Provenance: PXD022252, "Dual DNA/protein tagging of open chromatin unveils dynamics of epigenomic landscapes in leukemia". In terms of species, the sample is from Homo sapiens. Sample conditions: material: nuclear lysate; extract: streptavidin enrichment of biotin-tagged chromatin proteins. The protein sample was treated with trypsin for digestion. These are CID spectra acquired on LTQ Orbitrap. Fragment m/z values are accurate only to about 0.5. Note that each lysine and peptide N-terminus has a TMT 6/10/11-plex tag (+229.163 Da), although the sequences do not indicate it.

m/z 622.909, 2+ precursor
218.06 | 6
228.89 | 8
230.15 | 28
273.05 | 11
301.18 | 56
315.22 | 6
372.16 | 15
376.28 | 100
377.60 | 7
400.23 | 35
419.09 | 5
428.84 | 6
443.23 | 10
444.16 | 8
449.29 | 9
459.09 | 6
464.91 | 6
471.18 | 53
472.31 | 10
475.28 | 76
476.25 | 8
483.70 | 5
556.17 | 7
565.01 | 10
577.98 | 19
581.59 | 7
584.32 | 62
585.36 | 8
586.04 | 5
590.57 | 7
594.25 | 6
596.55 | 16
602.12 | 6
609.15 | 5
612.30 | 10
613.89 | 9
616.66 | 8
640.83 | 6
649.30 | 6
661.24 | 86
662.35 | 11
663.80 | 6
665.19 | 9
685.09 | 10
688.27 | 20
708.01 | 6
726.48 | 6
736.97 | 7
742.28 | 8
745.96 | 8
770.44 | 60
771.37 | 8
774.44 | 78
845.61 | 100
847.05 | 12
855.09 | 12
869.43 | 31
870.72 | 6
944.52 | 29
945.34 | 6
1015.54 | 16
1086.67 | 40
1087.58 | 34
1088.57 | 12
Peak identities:
376.28	y1 +K
475.28	y2 +V
661.24	y3 +W
774.44	y4 +L
845.61	y5 +A
944.52	y6 +V
301.18	b1 +A
400.23	b2 +V
471.18	b3 +A
584.32	b4 +L
770.44	b5 +W
869.43	b6 +V
273.05	a1
372.16	a2
443.23	a3
613.89	p-H2O 2+
472.31	b3 iso1
476.25	y2 iso1
585.36	b4 iso1
662.35	y3 iso1
771.37	b5 iso1
945.34	y6 iso1
Sequence: AVALWVK
Assignment confidence: 99%
Next best: n/a
Mods: only the fixed ones | Elemental formula: C55[13C]8H103N11[15N]2O12 | Theoretical neutral mass: 1243.8058 Da | Matched intensity: 67% | Bond coverage: 6 of 6 | Protein's organism: Homo sapiens | Observed mass: 1243.803 Da | Peptide ends: one end was not made by the enzyme | Residues whose order the peaks leave open: none